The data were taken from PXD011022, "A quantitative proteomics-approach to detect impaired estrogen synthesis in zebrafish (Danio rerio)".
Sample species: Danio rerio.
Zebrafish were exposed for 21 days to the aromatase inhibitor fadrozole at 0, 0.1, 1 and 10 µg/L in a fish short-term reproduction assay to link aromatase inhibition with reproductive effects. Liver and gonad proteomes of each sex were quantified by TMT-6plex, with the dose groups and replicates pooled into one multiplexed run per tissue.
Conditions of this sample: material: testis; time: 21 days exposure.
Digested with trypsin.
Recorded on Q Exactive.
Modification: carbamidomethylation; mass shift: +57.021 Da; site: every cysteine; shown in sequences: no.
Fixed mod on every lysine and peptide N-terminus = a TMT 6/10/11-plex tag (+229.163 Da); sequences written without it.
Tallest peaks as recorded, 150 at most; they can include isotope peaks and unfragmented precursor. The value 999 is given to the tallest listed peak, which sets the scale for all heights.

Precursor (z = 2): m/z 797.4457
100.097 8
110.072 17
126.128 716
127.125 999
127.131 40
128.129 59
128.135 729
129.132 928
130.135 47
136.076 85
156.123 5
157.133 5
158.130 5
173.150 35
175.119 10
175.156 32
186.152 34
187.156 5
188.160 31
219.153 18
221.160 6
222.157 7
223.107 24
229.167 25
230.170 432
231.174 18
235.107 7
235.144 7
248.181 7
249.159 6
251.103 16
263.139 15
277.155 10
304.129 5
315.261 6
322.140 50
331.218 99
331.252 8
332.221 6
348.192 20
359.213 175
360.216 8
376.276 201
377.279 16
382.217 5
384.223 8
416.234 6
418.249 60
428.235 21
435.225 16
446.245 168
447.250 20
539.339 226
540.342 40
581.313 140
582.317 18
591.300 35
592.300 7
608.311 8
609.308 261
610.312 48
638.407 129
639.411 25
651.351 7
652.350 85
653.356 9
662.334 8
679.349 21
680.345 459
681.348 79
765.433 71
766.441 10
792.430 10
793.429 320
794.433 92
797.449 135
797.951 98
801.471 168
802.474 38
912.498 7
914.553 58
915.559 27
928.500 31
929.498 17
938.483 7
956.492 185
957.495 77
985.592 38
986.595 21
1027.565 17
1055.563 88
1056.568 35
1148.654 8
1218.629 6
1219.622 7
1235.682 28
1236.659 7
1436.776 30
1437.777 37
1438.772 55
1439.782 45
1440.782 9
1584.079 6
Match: ESYAIYVYK, high, 99%
PTMs: only the fixed ones | Mass error: -5.5 ppm | Intensity explained: 94% | Bond coverage: 8 of 8 | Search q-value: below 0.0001 | Observed mass: 1592.877 Da | Order not fixed by the main ion series: none
Interpreted peaks: reporter ion 127.125; reporter ion 129.132; reporter ion 128.135; reporter ion 126.128; b4 680.345; tag ion 230.170; b5 793.429; b3 609.308; y2 539.339; y1 376.276; b6 956.492; b1 359.213; b2 446.245; y4 801.471; a3 581.313; precursor^2 797.449; y3 638.407; a1 331.218; precursor^2 M+1 797.951; b5 M+1 794.433; b7 1055.563; a4 652.350; immonium Y 136.076; b4 M+1 681.348; b6 M+1 957.495; a5 765.433; a2 418.249; reporter ion 128.129; y5 914.553; SYA internal 322.140; b3 M+1 610.312; reporter ion 130.135; y2 M+1 540.342; reporter ion 127.131; y4 M+1 802.474; y6 985.592; b3-H2O 591.300; b7 M+1 1056.568; a6 928.500; y8 1235.682; y5 M+1 915.559; y3 M+1 639.411; SY-CO internal 223.107; y6 M+1 986.595; b2-H2O 428.235; b2 M+1 447.250; YAI internal 348.192; a3 M+1 582.317; tag ion M+1 231.174; a7 1027.565; a6 M+1 929.498; SYAI internal 435.225; y1 M+1 377.279; SY internal 251.103; YV internal 263.139; IY internal 277.155; a5 M+1 766.441; a4 M+1 653.356; b4-H2O 662.334; y7 1148.654; b1 M+1 360.216; YV-CO internal 235.144; b6-H2O 938.483; b8 M+1 1219.622; YA internal 235.107; b3-H2O M+1 592.300; a1 M+1 332.221; b8 1218.629; IY-CO internal 249.159; SYA-H2O internal 304.129